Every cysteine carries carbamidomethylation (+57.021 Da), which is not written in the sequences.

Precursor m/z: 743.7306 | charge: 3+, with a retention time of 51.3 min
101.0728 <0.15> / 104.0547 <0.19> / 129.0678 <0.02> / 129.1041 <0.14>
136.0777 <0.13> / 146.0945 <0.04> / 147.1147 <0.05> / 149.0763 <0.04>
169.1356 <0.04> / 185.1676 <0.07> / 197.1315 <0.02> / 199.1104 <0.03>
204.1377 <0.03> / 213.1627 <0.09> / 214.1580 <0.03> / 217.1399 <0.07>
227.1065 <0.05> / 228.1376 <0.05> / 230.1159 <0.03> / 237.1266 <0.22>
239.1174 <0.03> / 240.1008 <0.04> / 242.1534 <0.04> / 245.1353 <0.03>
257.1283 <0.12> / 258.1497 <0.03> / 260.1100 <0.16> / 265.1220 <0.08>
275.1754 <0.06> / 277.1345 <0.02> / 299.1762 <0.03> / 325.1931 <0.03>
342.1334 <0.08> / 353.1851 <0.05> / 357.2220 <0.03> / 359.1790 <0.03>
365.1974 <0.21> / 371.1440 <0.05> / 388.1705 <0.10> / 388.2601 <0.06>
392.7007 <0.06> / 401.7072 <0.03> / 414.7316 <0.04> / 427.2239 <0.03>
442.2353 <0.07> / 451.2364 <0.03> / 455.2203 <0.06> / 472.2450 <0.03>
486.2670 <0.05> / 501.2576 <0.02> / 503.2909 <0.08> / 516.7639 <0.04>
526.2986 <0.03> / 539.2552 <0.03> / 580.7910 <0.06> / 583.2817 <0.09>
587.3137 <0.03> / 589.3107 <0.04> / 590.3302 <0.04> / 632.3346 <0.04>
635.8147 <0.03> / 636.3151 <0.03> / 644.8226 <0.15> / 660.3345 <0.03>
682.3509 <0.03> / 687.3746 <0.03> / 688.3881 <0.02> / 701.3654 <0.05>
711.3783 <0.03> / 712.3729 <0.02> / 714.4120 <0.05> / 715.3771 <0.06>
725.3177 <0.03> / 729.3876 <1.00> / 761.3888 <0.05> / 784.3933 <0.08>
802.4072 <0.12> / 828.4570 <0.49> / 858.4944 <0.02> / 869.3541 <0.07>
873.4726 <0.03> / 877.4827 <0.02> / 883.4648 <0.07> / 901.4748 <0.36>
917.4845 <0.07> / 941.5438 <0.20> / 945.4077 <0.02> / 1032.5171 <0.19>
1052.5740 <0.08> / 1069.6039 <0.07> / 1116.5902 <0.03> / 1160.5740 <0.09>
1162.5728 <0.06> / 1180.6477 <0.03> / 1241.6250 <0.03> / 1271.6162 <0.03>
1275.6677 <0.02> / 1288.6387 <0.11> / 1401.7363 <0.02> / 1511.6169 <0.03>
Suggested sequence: KLDETQSVMQQIVPEDLQK
Certainty: almost certain, 99%
Modified residues: none; Chemical formula: C95H161N25O34S; Intensity explained: 77%; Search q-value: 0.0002; Protein's organism: Carnobacterium divergens
Annotation:
mz,ion
729.3876,y6
828.4570,y7
901.4748,b8
365.1974,y6 2+
941.5438,y8
1032.5171,b9
104.0547,Imm-M
260.1100,int MQ
101.0728,Imm-Q
644.8226,b11 2+
129.1041,y1-H2O
257.1283,int QQ
802.4072,b7
1288.6387,b11
388.1705,int MQQ
1160.5740,b10
583.2817,int PEDLQ
213.1627,int IV
1052.5740,y9-NH3
503.2909,y4
784.3933,b7-H2O
342.1334,int PED
185.1676,int IV-CO
883.4648,b8-H2O
442.2353,b8-H2O 2+
1069.6039,y9
715.3771,b6
388.2601,y3
455.2203,int PEDL
392.7007,b7-H2O 2+
275.1754,y2
580.7910,b10 2+
701.3654,b12 2+
227.1065,int PE
147.1147,y1
486.2670,b4
590.3302,y10-H2O 2+
169.1356,int VP-CO
242.1534,int QI
414.7316,y7 2+
632.3346,y5
516.7639,b9 2+
636.3151,b11-NH3 2+
526.2986,y9-H2O 2+
687.3746,a6
711.3783,y6-H2O
635.8147,b11-H2O 2+
258.1497,y2-NH3
199.1104,int PE-CO
451.2364,b8 2+
230.1159,int TQ
214.1580,int QI-CO
1180.6477,y10-NH3
587.3137,b5
401.7072,b7 2+
359.1790,int VMQ
1271.6162,b11-NH3
357.2220,b3
501.2576,int MQQI
197.1315,int VP

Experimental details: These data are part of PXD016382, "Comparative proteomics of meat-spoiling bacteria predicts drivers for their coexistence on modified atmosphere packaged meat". Recorded for this sample: material: bacterial cells; medium: meat simulation medium; time: exponential growth phase. The protease used was trypsin. Mass spectrometer Q Exactive HF-X, fragmentation HCD.